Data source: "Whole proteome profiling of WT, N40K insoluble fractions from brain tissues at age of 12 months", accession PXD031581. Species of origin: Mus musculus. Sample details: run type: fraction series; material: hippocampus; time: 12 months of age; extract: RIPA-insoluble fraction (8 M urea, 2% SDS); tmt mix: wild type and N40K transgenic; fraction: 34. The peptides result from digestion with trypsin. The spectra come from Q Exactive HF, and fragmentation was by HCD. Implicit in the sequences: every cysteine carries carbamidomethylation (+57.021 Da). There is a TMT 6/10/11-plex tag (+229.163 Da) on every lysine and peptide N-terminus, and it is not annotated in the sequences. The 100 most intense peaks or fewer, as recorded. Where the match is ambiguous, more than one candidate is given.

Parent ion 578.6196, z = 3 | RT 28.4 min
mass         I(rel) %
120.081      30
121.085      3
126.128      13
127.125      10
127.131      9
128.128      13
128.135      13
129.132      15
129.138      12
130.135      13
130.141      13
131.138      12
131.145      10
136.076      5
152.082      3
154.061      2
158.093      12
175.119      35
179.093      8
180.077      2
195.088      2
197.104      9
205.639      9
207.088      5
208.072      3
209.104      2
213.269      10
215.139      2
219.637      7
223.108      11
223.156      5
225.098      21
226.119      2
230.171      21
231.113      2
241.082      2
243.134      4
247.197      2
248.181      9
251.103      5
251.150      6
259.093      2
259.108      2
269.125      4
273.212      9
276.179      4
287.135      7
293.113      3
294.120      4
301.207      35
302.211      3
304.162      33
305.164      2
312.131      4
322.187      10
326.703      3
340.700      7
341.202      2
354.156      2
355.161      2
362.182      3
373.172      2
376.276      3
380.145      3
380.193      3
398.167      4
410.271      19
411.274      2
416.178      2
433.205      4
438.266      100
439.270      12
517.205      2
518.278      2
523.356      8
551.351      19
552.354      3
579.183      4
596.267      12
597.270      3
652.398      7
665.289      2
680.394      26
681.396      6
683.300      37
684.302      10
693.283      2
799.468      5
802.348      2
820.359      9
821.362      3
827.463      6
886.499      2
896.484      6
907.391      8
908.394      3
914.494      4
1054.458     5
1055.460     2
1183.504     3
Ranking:
- AHLEFSHSYEER (99%)
PTMs: only the fixed ones
Formula: C74[13C]4H113N20[15N]O24
Calculated mass: 1732.8372 Da
Error: -0.1 ppm
Intensity explained: 89%
Observed mass: 1732.837 Da
Residues whose order the peaks leave open: none
Marked peaks:
120.081,immonium F
121.085,immonium F+i
126.128,reporter
127.125,reporter
127.131,reporter
128.128,reporter
128.135,reporter
129.132,reporter
129.138,reporter
130.135,reporter
130.141,reporter
131.138,reporter
131.145,reporter
136.076,immonium Y
158.093,y1-17
175.119,y1
197.104,int(SH-28)
207.088,int(SH-18)
215.139,int(LE-28)
219.637,b2^2
223.108,int(SY-28)
223.156,int(HL-28)
225.098,int(SH)
230.171,intact tag
241.082,int(EE-18)
243.134,int(LE)
251.103,int(SY)
251.150,int(HL)
259.093,int(EE)
273.212,a1
276.179,b3^2
287.135,y2-17
293.113,int(YE)
294.120,int(SHS-18)
301.207,b1
302.211,b1+i
304.162,y2
305.164,y2+i
312.131,int(SHS)
340.700,b4^2
341.202,b4^2+i
362.182,int(HLE-18)
380.145,int(SYE)
380.193,int(HLE)
410.271,a2
411.274,a2+i
416.178,y3-17
433.205,y3
438.266,b2
439.270,b2+i
517.205,int(HSYE)
523.356,a3
551.351,b3
552.354,b3+i
596.267,y4
597.270,y4+i
652.398,a4
665.289,y5-18
680.394,b4
681.396,b4+i
683.300,y5
684.302,y5+i
799.468,a5
802.348,y6-18
820.359,y6
821.362,y6+i
827.463,b5
886.499,a6
896.484,b6-18
907.391,y7
908.394,y7+i
914.494,b6
1054.458,y8
1055.460,y8+i
1183.504,y9